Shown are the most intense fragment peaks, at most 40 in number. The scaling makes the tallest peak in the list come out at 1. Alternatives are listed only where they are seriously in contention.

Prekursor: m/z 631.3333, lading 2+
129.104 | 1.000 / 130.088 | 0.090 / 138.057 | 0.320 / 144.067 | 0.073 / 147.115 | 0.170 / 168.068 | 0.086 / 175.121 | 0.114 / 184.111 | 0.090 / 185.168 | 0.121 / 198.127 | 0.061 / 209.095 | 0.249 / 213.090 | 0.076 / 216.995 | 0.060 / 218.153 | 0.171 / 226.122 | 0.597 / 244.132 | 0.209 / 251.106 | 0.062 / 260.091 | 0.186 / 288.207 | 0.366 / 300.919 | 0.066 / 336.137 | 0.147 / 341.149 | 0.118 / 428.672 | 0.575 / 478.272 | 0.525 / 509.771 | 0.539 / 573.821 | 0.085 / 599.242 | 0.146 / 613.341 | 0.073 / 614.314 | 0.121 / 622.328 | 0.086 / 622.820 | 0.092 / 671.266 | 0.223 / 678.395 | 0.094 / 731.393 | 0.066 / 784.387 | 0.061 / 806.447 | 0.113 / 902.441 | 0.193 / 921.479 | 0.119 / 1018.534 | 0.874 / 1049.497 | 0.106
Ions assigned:
mz,ion
147.12,y1 +K
218.15,y2 +A
478.27,y4 +PY
678.40,y6 +SL
806.45,y7 +Q
921.48,y8 +D
1018.53,y9 +P
509.77,y9++
573.82,y10++ +K
244.13,b2 +DK
784.39,b7
129.10,y1-H2O
130.09,y1-NH3
226.12,b2-H2O
622.33,prec-H2O++
622.82,prec-NH3++
213.09,int(PD)
341.15,int(PDQ)
Suggested sequence: DKPDQSLPYAK
Est. probability: 99%
Alternatives: none
Precursor error: +13.5 ppm | Cleavages seen: 8 of 10 | Source protein: Conjugal transfer protein (KIJ12_01795, A0A9Q3SXJ9) | Protein positions: 17-27 | Species: Leuconostoc gasicomitatum | Order not fixed by the main ion series: S6-L7, P8-Y9

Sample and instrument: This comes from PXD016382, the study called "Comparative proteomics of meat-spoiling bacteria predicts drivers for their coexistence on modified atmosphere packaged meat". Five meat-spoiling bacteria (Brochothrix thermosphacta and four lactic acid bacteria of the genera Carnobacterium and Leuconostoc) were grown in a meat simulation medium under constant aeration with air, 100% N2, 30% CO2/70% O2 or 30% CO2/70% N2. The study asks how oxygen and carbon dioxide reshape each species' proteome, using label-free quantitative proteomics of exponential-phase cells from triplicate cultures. Sample details: material: bacterial cells; medium: meat simulation medium; time: exponential growth phase. Digestion of the proteins employed trypsin. These are HCD spectra acquired on Q Exactive HF-X.